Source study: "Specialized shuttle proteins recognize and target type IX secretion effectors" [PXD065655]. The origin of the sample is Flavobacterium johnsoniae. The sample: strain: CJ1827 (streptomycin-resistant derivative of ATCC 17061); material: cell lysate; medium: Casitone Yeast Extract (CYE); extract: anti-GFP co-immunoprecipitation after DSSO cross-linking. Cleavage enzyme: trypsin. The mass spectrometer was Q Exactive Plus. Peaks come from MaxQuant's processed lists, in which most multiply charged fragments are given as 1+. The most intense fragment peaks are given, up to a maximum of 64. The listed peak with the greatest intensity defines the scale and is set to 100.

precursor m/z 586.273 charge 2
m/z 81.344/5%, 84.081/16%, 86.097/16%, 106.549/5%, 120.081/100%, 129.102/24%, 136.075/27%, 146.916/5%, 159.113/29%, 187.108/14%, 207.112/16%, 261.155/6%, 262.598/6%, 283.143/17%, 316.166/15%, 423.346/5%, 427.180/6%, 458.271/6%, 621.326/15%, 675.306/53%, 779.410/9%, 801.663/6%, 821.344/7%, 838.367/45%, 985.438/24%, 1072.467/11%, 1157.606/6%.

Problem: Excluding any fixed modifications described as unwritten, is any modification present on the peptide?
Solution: No, there is none to report.

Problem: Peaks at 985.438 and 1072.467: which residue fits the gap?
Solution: It works out to 87.029, which fits serine (S) (residue mass 87.032).

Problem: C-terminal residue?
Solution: K = lysine.

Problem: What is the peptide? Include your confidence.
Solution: VSFYGNENNK [99%]

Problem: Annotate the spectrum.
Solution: 84.08: immonium K-NH3, 120.08: immonium F, 129.10: y1-H2O, 136.08: immonium Y, 159.11: a2, 187.11: b2, 261.16: y2, 316.17: b3-H2O, 675.31: y6, 821.34: y7-NH3, 838.37: y7, 985.44: y8, 1072.47: y9

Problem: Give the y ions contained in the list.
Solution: y2, y6, y7, y8 and y9.

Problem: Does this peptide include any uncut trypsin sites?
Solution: None.

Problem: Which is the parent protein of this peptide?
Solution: Calcineurin-like phosphoesterase (SAMN05444388_102505, A0A1M5JGP1), residues 368 to 377.

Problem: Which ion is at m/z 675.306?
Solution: For m/z 675.306, the assignment is y6: the last 6 residues (GNENNK), charge 1+.